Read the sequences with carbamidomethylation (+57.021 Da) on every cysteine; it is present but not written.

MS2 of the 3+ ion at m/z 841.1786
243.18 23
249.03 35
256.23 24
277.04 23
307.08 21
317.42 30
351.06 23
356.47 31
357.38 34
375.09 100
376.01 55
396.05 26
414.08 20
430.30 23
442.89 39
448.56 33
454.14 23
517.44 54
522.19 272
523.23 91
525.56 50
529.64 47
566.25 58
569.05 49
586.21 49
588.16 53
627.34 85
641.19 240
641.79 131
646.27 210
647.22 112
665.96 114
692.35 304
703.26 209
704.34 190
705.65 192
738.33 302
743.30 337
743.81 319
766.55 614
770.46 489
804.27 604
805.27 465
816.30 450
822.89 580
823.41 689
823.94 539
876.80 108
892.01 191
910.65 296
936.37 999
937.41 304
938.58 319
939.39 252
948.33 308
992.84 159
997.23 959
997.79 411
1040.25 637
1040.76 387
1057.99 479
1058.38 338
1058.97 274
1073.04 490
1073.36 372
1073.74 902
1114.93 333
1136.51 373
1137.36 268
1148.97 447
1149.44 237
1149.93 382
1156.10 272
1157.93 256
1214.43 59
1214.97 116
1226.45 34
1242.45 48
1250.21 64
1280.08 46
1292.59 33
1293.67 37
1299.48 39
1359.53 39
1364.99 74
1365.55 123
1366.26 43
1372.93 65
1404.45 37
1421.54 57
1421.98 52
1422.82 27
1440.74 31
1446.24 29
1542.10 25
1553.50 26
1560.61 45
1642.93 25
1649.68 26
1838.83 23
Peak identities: {"243.18": "y_2-NH3", "317.42": "y_3", "430.30": "y_4", "517.44": "y_5", "646.27": "y_6", "647.22": "y_6 isotope", "703.26": "y_7", "804.27": "b_17^2+", "816.30": "y_8", "938.58": "b_20^2+", "1542.10": "y_15"}
Candidate: VIPIAAVTGASVLSLITVIGESLGLK
Confidence in the match: strong
Mods: none
Elemental formula: C116H205N27O34
Calculated mass: 2520.5142 Da
Mass error: -0.1 ppm
Explained intensity: 10%
Bonds covered: 8 of 25
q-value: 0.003
Species: Saccharomyces cerevisiae
Order taken from the database: V1-S11, V12-T17, G24-K26

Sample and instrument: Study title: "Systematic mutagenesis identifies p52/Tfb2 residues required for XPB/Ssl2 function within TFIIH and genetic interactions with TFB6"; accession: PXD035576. Taxonomy: Saccharomyces cerevisiae. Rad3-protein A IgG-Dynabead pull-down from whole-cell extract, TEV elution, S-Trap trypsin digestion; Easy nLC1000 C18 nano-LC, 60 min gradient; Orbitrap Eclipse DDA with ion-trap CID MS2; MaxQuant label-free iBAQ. Experimental condition: material: Rad3-protein A immunoprecipitate (TFIIH) from whole-cell extract; medium: CSM minus leucine; extract: IgG pull-down, TEV elution, trypsin digest. The proteins were cleaved with trypsin. Mass spectrometer used: Orbitrap Eclipse. MS2 resolution: low (0.5 m/z tolerance).